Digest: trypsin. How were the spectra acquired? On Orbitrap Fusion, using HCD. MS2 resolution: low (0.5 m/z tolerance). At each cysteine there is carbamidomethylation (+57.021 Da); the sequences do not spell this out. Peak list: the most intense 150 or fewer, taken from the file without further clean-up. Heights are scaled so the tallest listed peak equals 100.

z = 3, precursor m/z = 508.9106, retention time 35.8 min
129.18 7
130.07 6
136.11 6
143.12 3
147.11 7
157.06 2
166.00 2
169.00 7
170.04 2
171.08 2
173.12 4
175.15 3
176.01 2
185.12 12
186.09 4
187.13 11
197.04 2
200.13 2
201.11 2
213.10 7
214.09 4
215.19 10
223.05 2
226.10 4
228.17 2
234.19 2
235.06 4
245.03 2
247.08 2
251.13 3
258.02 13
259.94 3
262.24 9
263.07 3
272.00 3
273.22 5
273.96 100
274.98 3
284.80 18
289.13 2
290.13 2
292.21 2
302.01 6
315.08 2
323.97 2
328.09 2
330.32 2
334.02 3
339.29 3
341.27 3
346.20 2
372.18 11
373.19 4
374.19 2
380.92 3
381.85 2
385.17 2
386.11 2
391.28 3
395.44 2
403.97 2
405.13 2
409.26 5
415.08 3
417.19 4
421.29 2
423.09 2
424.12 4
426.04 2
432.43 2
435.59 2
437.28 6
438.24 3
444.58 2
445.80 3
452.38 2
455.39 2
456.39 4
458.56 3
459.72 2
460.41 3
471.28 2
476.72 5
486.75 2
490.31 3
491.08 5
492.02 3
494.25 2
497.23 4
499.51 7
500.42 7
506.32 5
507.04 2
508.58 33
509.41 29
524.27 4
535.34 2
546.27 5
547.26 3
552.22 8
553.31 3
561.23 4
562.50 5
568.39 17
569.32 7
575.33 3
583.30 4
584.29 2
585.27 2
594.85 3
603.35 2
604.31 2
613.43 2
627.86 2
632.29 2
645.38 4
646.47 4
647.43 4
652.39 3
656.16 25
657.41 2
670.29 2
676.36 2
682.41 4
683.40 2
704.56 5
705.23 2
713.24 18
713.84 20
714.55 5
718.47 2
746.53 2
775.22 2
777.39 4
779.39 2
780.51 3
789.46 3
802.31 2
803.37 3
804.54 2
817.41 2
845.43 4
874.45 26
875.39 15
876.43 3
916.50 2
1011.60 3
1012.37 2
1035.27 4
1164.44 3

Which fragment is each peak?
147.11 y1, 262.24 y2, 391.28 y3, 490.31 y4, 777.39 y7, 874.45 y8, 1011.60 y9, 656.16 y12²⁺, 713.24 y13²⁺, 215.19 b2, 258.02 b5²⁺, 187.13 a2, 875.39 y8 M+1

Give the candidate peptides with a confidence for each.
VDGELHPSEAVEDK - very strong